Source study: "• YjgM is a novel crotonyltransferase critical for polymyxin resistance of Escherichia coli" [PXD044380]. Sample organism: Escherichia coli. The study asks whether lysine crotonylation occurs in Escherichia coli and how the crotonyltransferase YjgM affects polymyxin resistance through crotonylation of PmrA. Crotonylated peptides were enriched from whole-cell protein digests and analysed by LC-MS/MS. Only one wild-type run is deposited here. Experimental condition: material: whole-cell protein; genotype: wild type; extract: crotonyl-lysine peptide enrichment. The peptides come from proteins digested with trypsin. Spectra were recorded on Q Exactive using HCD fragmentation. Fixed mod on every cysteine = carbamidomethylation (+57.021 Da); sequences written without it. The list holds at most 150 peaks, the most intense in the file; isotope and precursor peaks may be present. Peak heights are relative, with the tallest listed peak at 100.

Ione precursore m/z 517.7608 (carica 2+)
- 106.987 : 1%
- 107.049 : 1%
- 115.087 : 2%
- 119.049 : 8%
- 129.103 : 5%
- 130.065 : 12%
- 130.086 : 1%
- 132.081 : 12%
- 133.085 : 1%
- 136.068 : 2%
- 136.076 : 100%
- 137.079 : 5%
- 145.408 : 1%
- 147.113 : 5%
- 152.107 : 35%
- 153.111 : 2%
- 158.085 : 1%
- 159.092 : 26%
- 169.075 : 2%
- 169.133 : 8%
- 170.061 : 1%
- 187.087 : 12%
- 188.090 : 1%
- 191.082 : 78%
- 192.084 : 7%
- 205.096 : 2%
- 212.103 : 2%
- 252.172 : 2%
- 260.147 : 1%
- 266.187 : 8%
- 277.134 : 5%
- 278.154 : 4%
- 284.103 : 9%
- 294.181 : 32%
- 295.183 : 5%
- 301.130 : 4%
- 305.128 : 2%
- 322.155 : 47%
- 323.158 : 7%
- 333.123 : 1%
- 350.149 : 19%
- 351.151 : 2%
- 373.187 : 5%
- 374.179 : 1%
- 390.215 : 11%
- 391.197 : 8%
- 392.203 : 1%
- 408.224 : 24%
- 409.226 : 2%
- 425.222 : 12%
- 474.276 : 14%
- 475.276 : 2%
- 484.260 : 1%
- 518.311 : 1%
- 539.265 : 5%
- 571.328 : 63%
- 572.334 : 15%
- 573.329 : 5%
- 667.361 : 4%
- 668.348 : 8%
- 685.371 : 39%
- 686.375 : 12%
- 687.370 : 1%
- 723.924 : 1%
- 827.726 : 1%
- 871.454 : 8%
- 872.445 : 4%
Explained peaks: y1 +K (147.11) | y2 +M (278.15) | y3 +K(+68.03) (474.28) | y4 +P (571.33) | y5 +N (685.37) | y6 +W (871.45) | b2 +YW (350.15) | y1-18 (129.10) | y1-17 (130.09) | y5-17 (668.35) | a2 (322.16) | NP internal (212.10) | PK(+68.03)-28 internal (266.19) | PK(+68.03) internal (294.18) | WN internal (301.13) | NPK(+68.03) internal (408.22) | PK(+68.03)M internal (425.22) | NPK(+68.03)M internal (539.27) | Y immonium (136.08) | W immonium (159.09) | Y immonium M+1 (137.08) | PK(+68.03) internal M+1 (295.18) | a2 M+1 (323.16) | b2 M+1 (351.15) | NPK(+68.03) internal M+1 (409.23) | y3 M+1 (475.28) | y4 M+1 (572.33) | y5 M+1 (686.38)
Hits:
  YWNPK(+68.03)MK	90%
Precursor mass error: +1.5 ppm; Backbone bonds with an ion: 6 of 6; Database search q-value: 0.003; Precursor neutral mass: 1033.507 Da; Order not shown by the fragments: none